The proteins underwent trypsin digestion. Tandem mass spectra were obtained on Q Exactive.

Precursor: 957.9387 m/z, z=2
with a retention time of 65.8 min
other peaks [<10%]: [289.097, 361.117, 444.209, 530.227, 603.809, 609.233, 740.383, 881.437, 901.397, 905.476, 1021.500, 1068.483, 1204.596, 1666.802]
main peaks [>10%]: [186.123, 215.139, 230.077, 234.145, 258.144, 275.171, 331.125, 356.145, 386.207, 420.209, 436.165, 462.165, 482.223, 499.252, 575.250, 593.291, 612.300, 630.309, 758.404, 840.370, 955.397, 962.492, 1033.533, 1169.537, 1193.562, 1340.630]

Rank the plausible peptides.
ITDNMFC(+57.02)AGFKPEEQK
Confidence: almost certain

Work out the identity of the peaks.
275.171: y2+ +QK
630.309: y5+ +PEE
758.404: y6+ +K
905.476: y7+ +F
962.492: y8+ +G
1033.533: y9+ +A
1193.562: y10+ +C(+57.02)
1340.630: y11+ +F
901.397: y15++
215.139: b2+ +IT
444.209: b4+ +DN
575.250: b5+ +M
258.144: y2-NH3+
386.207: y3-H2O+
612.300: y5-H2O+
230.077: internal DN
289.097: internal C(+57.02)AG
331.125: internal TDN
356.145: internal PEE
361.117: internal DNM
436.165: internal FC(+57.02)AG
462.165: internal TDNM

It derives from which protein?
Prothrombin (LOC106561958, A0A1S3KUC3), residues 540 to 555 (other genes whose proteins hold it: 1).

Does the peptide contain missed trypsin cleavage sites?
There are none.